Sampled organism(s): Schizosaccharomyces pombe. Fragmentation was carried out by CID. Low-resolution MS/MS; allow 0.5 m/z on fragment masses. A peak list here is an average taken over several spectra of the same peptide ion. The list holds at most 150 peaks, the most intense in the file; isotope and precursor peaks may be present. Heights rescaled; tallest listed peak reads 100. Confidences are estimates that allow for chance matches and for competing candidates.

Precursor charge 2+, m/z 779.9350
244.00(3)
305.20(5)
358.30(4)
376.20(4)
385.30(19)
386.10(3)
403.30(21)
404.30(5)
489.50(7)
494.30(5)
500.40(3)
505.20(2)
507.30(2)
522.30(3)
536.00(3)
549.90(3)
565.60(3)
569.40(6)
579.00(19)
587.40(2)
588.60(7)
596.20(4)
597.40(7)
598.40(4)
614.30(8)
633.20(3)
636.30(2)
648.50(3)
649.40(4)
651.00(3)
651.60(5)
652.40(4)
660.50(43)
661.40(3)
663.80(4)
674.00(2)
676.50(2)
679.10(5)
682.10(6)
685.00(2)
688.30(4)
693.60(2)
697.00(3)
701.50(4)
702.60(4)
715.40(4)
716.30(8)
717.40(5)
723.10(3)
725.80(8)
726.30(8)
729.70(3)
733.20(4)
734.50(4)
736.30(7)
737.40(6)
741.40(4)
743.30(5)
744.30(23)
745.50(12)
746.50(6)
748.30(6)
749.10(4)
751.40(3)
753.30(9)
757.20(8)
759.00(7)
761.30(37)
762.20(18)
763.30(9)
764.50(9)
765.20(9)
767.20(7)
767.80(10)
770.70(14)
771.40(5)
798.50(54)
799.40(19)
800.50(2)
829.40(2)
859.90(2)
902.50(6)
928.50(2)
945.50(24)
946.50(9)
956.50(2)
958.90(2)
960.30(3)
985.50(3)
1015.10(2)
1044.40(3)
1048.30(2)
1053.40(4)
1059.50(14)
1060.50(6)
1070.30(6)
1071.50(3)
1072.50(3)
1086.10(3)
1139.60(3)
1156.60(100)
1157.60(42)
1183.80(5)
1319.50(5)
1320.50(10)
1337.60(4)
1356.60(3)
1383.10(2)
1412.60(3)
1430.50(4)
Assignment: E[Glu->pyro-Glu]KYPNFPIVLATGK (confidence 99%)
Mods: cyclisation to pyroglutamate on E1 | Intensity explained: 56% | Backbone bonds with an ion: 8 of 13 | Taxon: Schizosaccharomyces pombe | Stretches of unproven order: E1-K2, I8-L10, T12-K14
Fragment matches: y(3) (305.20); y(4) (376.20); b(3) (403.30); b(3) isotope (404.30); y(11)^2+ (579.00); b(5)-18 (596.20); b(5) (614.30); y(12)^2+ (660.50); y(7) (701.50); b(6)-18 (743.30); b(6)-17 (744.30); b(6) (761.30); b(6) isotope (762.20); precursor-18^2+ (770.70); y(8) (798.50); y(8) isotope (799.40); y(9)-17 (928.50); y(9) (945.50); y(9) isotope (946.50); b(9)-17 (1053.40); y(10) (1059.50); y(10) isotope (1060.50); y(11)-17 (1139.60); y(11) (1156.60); y(11) isotope (1157.60); b(12)-18 (1337.60)